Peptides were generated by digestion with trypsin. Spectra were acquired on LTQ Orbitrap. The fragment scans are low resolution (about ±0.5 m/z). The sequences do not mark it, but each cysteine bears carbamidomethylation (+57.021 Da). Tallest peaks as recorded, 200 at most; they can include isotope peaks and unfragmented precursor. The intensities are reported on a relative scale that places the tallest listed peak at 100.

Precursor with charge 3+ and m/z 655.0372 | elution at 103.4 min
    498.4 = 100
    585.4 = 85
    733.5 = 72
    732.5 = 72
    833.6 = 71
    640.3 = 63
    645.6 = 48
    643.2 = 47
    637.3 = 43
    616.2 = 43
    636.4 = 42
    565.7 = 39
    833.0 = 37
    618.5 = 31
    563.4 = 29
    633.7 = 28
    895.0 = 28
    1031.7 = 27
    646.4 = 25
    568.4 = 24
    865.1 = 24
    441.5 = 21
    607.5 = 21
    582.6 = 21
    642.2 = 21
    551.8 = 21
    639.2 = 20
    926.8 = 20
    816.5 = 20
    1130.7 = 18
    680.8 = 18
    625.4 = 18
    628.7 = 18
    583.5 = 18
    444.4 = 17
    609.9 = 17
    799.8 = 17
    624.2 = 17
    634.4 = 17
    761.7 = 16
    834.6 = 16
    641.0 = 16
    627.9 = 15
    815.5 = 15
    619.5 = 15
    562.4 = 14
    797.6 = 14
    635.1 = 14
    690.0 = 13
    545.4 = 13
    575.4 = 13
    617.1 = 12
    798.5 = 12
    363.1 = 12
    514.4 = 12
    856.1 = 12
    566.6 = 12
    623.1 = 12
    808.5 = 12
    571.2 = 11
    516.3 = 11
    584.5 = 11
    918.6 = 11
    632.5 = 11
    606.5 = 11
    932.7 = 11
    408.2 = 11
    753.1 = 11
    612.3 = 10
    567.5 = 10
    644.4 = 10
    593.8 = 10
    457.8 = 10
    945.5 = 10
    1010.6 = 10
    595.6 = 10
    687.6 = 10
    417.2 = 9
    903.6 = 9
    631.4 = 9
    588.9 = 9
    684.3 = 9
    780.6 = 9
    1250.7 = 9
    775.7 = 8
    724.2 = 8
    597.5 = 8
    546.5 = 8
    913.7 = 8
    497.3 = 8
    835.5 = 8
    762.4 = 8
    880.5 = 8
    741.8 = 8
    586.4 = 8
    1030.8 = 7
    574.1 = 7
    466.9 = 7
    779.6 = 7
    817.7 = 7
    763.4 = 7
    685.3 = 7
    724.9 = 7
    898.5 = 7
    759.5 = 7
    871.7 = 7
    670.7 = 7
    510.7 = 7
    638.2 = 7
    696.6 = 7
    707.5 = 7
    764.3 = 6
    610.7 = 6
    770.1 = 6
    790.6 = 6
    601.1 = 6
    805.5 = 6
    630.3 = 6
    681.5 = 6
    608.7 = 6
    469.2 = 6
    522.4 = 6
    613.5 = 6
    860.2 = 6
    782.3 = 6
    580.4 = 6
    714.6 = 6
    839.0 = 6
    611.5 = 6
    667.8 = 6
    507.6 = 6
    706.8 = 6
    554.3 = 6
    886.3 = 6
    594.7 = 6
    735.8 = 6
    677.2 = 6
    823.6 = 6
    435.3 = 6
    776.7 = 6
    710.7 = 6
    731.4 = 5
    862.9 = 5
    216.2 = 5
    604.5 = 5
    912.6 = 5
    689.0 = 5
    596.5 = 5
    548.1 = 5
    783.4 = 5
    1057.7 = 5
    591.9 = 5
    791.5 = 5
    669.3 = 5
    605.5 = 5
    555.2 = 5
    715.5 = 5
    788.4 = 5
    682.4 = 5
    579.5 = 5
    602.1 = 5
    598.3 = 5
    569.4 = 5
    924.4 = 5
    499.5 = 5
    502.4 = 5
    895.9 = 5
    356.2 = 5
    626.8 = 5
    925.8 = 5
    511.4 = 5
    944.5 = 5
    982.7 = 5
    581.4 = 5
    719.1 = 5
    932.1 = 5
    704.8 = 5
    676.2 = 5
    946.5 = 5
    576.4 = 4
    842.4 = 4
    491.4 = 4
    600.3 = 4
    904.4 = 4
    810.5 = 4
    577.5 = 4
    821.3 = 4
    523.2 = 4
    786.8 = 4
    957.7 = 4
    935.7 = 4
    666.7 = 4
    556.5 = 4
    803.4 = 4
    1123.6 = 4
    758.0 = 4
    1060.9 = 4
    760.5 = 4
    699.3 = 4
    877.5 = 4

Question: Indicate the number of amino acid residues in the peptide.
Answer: The peptide has 17 residues.

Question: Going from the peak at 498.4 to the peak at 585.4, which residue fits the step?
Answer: Difference 87.0, in line with serine (S) (residue mass 87.0).

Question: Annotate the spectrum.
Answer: y3 441.5 | y4 498.4 | y4 13C 499.5 | b9(2+) 516.3 | b5-H2O 545.4 | b5 563.4 | b10(2+) 565.7 | y5-NH3 568.4 | y5-NH3 13C 569.4 | y5 585.4 | y5 13C 586.4 | b11(2+) 616.2 | a6 632.5 | b12(2+) 690.0 | y6 732.5 | b13(2+) 733.5 | y7-H2O 815.5 | y7-NH3 816.5 | y7-NH3 13C 817.7 | y7 833.6 | y7 13C 834.6 | b8 918.6 | b9 1031.7 | b10 1130.7

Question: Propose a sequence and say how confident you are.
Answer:
* LDISK[Label:13C(6)]PEEIVTFSGFLR[Label:13C(6)]	near certain, 99%

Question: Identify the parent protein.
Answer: NADPH-dependent 1-acyldihydroxyacetone phosphate reductase (AYR1, P40471), residues 63 to 79.

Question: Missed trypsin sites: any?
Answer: None present.

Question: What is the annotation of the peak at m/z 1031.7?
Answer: The peak at m/z 1031.7 is the ion b9, which here means the first 9 residues (LDISKPEEI), charge 1+.

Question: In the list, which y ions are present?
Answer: y3, y4, y5, y6 and y7.